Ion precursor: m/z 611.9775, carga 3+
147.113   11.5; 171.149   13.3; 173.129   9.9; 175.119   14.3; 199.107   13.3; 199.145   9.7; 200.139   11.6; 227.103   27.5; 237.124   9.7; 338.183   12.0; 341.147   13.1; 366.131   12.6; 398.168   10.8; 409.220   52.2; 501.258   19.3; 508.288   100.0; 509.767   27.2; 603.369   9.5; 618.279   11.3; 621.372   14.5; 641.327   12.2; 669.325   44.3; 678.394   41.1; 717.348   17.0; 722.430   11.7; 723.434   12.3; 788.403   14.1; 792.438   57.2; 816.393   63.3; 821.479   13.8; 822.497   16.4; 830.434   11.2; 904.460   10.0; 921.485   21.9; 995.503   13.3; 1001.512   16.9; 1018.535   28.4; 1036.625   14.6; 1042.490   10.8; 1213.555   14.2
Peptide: KYDYVFPENGLVAYR
Confidence in the match: 99%
Alternatives: n/a
Chemical formula: C87H124N20O24; Monoisotopic mass: 1832.9097 Da; Matched intensity: 75%; Bonds covered: 10 of 14; From protein: Phosphomannomutase 2 (PMM2, Q3SZJ9); Location: 63-77; Species: Bos taurus
Annotation:
147.113   11.5 (?); 171.149   13.3 (?); 173.129   9.9 (?); 175.119   14.3 (y1); 199.107   13.3 (int(PE-CO)); 199.145   9.7 (?); 200.139   11.6 (?); 227.103   27.5 (int(PE)); 237.124   9.7 (?); 338.183   12.0 (y2); 341.147   13.1 (int(PEN)); 366.131   12.6 (?); 398.168   10.8 (int(PENG)); 409.220   52.2 (y3); 501.258   19.3 (y9-NH3 2+); 508.288   100.0 (y4); 509.767   27.2 (y9 2+); 603.369   9.5 (?); 618.279   11.3 (?); 621.372   14.5 (y5); 641.327   12.2 (a5); 669.325   44.3 (b5); 678.394   41.1 (y6); 717.348   17.0 (?); 722.430   11.7 (?); 723.434   12.3 (?); 788.403   14.1 (a6); 792.438   57.2 (y7); 816.393   63.3 (b6); 821.479   13.8 (?); 822.497   16.4 (?); 830.434   11.2 (?); 904.460   10.0 (y8-NH3); 921.485   21.9 (y8); 995.503   13.3 (?); 1001.512   16.9 (y9-NH3); 1018.535   28.4 (y9); 1036.625   14.6 (?); 1042.490   10.8 (b8); 1213.555   14.2 (b10)

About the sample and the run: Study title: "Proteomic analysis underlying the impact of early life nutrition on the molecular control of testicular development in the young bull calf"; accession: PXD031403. The sample was obtained from Bos taurus. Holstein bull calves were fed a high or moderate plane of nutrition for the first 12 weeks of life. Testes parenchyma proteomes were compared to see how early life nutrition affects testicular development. Sample conditions: material: testes parenchyma. Digestion: trypsin. These are HCD spectra acquired on Q Exactive.